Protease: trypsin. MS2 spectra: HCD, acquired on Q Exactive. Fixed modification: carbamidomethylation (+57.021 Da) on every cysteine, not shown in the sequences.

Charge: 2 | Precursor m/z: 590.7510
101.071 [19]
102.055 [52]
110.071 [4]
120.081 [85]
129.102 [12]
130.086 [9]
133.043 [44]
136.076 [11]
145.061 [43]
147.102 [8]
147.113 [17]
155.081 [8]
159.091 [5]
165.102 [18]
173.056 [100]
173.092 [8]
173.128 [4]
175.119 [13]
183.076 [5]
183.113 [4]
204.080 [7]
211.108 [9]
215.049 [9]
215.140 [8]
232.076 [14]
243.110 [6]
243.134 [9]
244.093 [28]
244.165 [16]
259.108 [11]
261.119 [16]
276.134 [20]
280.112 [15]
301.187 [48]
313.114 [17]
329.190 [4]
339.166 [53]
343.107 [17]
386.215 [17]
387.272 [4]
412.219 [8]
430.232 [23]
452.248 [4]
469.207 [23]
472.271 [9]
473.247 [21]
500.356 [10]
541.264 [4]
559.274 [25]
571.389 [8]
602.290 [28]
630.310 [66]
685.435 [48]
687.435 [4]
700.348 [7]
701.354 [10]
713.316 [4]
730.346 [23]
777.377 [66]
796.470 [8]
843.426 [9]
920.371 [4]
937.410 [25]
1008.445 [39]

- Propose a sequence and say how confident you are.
  (+43.01)-EACFAEEGPK
Chance of being right: 0.90

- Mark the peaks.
  102.055 = imm. E | 120.081 = imm. F | 129.102 = y1-H2O | 130.086 = y1-NH3 | 133.043 = imm. C(cam) | 145.061 = a1 | 147.113 = y1 | 155.081 = int. GP | 173.056 = b1 | 204.080 = int. AC-CO | 232.076 = int. AC | 244.093 = b2 | 244.165 = y2 | 301.187 = y3 | 412.219 = y4-H2O | 430.232 = y4 | 469.207 = y8^2+ | 541.264 = y5-H2O | 559.274 = y5 | 630.310 = y6 | 777.377 = y7 | 937.410 = y8 | 1008.445 = y9

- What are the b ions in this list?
  b1 and b2.

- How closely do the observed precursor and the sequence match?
  m/z (calc) = 590.7506; error = +0.7 ppm.

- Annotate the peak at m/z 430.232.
  The ion y4 accounts for m/z 430.232: the last 4 residues (EGPK), charge 1+.